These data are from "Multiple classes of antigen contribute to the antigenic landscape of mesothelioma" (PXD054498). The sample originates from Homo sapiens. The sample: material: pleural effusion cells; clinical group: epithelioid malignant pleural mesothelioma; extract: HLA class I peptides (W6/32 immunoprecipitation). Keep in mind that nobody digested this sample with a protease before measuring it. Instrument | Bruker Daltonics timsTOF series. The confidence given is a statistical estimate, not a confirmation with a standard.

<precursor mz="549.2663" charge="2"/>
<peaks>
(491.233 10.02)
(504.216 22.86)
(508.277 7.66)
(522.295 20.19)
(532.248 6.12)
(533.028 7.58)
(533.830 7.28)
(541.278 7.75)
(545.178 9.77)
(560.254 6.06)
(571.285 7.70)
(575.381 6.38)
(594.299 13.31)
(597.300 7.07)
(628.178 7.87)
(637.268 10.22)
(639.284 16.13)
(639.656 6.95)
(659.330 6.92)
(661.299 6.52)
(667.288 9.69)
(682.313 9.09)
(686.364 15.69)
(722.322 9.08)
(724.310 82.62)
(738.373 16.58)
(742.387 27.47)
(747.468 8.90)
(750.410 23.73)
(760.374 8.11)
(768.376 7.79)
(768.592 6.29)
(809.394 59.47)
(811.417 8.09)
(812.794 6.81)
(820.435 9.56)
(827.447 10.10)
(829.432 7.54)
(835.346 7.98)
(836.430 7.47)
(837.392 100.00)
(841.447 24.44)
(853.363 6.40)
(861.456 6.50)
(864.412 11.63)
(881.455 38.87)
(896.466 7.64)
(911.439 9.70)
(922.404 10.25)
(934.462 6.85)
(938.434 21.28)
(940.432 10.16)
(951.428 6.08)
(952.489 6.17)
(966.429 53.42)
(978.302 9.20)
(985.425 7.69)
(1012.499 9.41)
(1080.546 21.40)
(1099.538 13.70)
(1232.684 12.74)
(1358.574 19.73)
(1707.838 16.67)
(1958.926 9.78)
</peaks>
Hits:
* SEMRYGIEI [99%]
Mods: none; Precursor error: -3.9 ppm; Intensity explained: 46%; Bonds covered: 7 of 8; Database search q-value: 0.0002; Residues the ladder does not order: S1-E2
Ions assigned:
<peaks>
(491.233 10.02) <none>
(504.216 22.86) <b4>
(508.277 7.66) <none>
(522.295 20.19) <none>
(532.248 6.12) <none>
(533.028 7.58) <none>
(533.830 7.28) <none>
(541.278 7.75) <none>
(545.178 9.77) <none>
(560.254 6.06) <none>
(571.285 7.70) <none>
(575.381 6.38) <none>
(594.299 13.31) <y5>
(597.300 7.07) <none>
(628.178 7.87) <none>
(637.268 10.22) <none>
(639.284 16.13) <a5>
(639.656 6.95) <none>
(659.330 6.92) <none>
(661.299 6.52) <none>
(667.288 9.69) <b5>
(682.313 9.09) <none>
(686.364 15.69) <none>
(722.322 9.08) <none>
(724.310 82.62) <b6>
(738.373 16.58) <none>
(742.387 27.47) <none>
(747.468 8.90) <none>
(750.410 23.73) <y6>
(760.374 8.11) <none>
(768.376 7.79) <none>
(768.592 6.29) <none>
(809.394 59.47) <a7>
(811.417 8.09) <none>
(812.794 6.81) <none>
(820.435 9.56) <none>
(827.447 10.10) <none>
(829.432 7.54) <none>
(835.346 7.98) <none>
(836.430 7.47) <none>
(837.392 100.00) <b7>
(841.447 24.44) <none>
(853.363 6.40) <none>
(861.456 6.50) <none>
(864.412 11.63) <y7-NH3>
(881.455 38.87) <y7>
(896.466 7.64) <none>
(911.439 9.70) <none>
(922.404 10.25) <none>
(934.462 6.85) <none>
(938.434 21.28) <a8>
(940.432 10.16) <none>
(951.428 6.08) <none>
(952.489 6.17) <none>
(966.429 53.42) <b8>
(978.302 9.20) <none>
(985.425 7.69) <none>
(1012.499 9.41) <none>
(1080.546 21.40) <none>
(1099.538 13.70) <none>
(1232.684 12.74) <none>
(1358.574 19.73) <none>
(1707.838 16.67) <none>
(1958.926 9.78) <none>
</peaks>